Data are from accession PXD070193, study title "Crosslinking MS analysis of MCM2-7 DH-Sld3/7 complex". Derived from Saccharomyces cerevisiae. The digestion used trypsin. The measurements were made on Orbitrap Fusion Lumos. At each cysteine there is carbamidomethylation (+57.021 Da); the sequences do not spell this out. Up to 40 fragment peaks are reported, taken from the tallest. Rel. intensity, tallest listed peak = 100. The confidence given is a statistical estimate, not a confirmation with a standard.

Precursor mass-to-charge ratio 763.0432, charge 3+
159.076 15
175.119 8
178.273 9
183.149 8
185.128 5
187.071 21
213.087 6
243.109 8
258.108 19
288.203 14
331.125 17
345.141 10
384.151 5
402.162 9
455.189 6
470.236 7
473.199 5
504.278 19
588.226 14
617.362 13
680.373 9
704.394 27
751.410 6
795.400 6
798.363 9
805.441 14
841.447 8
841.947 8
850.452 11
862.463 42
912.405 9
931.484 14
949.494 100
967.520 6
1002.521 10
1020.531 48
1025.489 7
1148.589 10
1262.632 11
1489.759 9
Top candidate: DAASQDPIGGLNQASGTSLSEIR
Assignment confidence: secure
Next best: none found
PTMs: none | Monoisotopic mass: 2286.1088 Da | Precursor error: -0.4 ppm | Intensity explained: 89% | Bonds covered: 18 of 22 | Protein match: Minichromosome maintenance protein 5 (MCM5, P29496) | Residues: 690-712 | Protein's organism: Saccharomyces cerevisiae | Neutral mass: 2286.108 Da | Peptide ends: one end was not made by the enzyme
Fragment matches: y1+ +R 175.119, y2+ +I 288.203, y4+ +SE 504.278, y5+ +L 617.362, y6+ +S 704.394, y7+ +T 805.441, y8+ +G 862.463, y9+ +S 949.494, y10+ +A 1020.531, y11+ +Q 1148.589, y12+ +N 1262.632, y15+ +GGL 1489.759, y17++ +PI 850.452, b2+ +DA 187.071, b3+ +A 258.108, b4+ +S 345.141, b5+ +Q 473.199, b6+ +D 588.226, b8+ +PI 798.363, b10+ +GG 912.405, b11+ +L 1025.489, y9-H2O+ 931.484, y10-H2O+ 1002.521, y17-H2O++ 841.447, y17-NH3++ 841.947, b5-H2O+ 455.189, a2+ 159.076, internal-DP 213.087, internal-NQ 243.109, internal-SQD 331.125, internal-ASQD 402.162